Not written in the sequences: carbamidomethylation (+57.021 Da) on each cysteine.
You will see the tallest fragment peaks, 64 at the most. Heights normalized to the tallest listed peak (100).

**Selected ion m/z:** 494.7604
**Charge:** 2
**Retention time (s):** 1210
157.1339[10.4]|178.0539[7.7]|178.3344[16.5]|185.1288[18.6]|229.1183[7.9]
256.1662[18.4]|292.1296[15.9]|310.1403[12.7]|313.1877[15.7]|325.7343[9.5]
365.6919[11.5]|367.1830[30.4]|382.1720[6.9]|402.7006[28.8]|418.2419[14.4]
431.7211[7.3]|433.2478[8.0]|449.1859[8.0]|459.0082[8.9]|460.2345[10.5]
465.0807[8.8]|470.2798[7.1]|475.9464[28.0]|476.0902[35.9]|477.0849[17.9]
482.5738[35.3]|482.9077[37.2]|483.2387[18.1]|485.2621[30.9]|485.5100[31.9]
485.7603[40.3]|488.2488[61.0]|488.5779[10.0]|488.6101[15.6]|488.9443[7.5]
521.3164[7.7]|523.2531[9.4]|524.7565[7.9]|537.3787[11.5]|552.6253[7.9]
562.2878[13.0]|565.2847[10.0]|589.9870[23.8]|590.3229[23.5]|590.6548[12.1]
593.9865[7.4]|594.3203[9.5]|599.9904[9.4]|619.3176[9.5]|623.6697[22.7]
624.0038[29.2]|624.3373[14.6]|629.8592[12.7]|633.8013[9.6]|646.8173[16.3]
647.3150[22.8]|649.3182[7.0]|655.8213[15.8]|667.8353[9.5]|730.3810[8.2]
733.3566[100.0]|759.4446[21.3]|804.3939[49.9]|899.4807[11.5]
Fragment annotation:
y(6) 733.3566
y(6) 2+ 367.1830
y(7) 804.3939
y(7) 2+ 402.7006
b(2) 185.1288
b(3) 256.1662
y(5)-NH3 2+ 310.1403
a(2) 157.1339
precursor-H2O 2+ 485.7603
Potential peptides:
  ALAPLCDTK (medium)
Precursor neutral mass: 987.506 Da

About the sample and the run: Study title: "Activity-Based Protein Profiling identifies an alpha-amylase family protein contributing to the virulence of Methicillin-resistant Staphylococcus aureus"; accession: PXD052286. The sample comes from Staphylococcus aureus. Sample details: strain: USA300 JE2; material: cells; medium: tryptic soy agar with 100 mM MgCl2; time: 24 h growth; extract: streptavidin enrichment of probe-labelled proteins. Proteolysis: trypsin. These are CID spectra acquired on LTQ Orbitrap.